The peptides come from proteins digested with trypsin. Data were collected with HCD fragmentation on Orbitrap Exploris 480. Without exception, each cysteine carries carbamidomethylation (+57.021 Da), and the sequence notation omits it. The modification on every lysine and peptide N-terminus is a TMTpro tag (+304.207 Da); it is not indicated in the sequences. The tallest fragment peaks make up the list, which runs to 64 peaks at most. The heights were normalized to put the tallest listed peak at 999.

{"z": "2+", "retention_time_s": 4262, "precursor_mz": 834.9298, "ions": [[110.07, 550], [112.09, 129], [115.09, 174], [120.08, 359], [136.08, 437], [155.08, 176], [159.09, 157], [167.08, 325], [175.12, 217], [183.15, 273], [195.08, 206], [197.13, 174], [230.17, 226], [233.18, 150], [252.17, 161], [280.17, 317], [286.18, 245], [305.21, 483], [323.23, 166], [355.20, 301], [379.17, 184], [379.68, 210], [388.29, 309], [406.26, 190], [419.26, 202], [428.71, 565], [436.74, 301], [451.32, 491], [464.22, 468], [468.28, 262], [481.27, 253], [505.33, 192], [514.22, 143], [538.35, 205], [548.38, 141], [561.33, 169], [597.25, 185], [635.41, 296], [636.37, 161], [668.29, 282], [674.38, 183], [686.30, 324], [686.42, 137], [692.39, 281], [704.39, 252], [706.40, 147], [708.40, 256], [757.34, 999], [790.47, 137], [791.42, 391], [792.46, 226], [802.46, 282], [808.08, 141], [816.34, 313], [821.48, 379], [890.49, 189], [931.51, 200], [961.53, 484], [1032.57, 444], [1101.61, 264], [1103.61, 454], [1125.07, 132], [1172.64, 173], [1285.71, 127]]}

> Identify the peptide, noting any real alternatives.
1. NVGESVAAALS[+79.9663]PLG - 99%

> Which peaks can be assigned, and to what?
961.53 b7, 305.21 cleaved tag, 1103.61 b9, 1032.57 b8, 791.42 b5, 355.20 y4-98, 468.28 y5-98, 704.39 b4, 286.18 y3, 419.26 b1, 890.49 b6, 1285.71 b11-98

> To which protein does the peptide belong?
Sequestosome-1 (SQSTM1, Q13501), residues 239 to 252.